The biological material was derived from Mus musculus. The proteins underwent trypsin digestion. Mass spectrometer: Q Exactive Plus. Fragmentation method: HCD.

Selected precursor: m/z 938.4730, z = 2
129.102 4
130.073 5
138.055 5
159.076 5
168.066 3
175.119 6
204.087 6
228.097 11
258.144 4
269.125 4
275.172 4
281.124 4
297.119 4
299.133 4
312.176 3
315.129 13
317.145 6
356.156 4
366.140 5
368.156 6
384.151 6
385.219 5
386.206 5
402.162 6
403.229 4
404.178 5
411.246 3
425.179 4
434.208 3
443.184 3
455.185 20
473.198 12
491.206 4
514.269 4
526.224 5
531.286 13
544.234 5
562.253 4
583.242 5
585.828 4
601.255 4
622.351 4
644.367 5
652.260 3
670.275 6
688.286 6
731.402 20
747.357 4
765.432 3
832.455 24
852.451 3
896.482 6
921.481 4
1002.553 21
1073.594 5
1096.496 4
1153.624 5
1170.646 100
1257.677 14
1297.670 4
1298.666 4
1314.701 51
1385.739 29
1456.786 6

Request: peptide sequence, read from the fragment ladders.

The precursor has m/z 938.4730 and charge 2+, which gives a neutral mass of 1874.931 Da.

y series, C-terminal end first, starting from the mass of water plus a proton (19.018):
y2 275.172: +256.154 = a gap, perhaps K + Q
y3 403.229: +128.057 = Q
y4 531.286: +128.057 = Q
y5 644.367: +113.081 = L/I
y6 731.402: +87.035 = S
y7 832.455: +101.053 = T
y9 1002.553: +170.098 = a gap, perhaps A + V, or G + L/I
y10 1073.594: +71.041 = A
y11 1170.646: +97.052 = P
y12 1257.677: +87.031 = S
y13 1314.701: +57.024 = G
y14 1385.739: +71.038 = A
y15 1456.786: +71.047 = A
From the final y ion to the full peptide (MH+): 419.15 = a gap, not read here

Series: b; read from: N-terminus; start: a proton (1.007):
b2 159.076: +158.069 = a gap, perhaps A + S, or G + T
b ion 491.206: +332.130 = a gap, not read here
b ion 562.253: +71.047 = A

b 159.076 plus y 1456.786 differs from the neutral mass plus two protons by 261.08 = a gap, perhaps C(+57.02) + T, or M(+15.99) + N

Putting the steps together: <gap 158.069><gap 261.08>AAGSPA<gap 170.098>TSLQQ<gap 256.154>. This is not a full sequence. Any L could be I.

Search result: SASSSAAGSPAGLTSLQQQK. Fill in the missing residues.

Gap 158.069 -> SA (158.069)
Gap 261.08 -> SSS (261.096)
Gap 170.098 -> GL (170.106)
Gap 256.154 -> QK (256.154)
Calculated mass 1874.933 Da; observed 1874.931 Da.

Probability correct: 99%
Interpreted peaks: 275.17 y_2, 403.23 y_3, 531.29 y_4, 644.37 y_5, 731.40 y_6, 832.46 y_7, 1002.55 y_9, 1073.59 y_10, 1170.65 y_11, 585.83 y_11^2, 1257.68 y_12, 1314.70 y_13, 1385.74 y_14, 1456.79 y_15, 159.08 b_2, 491.21 b_6, 562.25 b_7, 129.10 y_1-H2O, 258.14 y_2-NH3, 385.22 y_3-H2O, 386.21 y_3-NH3, 514.27 y_4-NH3, 1153.62 y_11-NH3, 1297.67 y_13-NH3, 228.10 b_3-H2O, 315.13 b_4-H2O, 402.16 b_5-H2O, 473.20 b_6-H2O, 544.23 b_7-H2O, 601.26 b_8-H2O, 688.29 b_9-H2O, 317.15 SSAA internal, 1298.67 y_13-NH3 isotope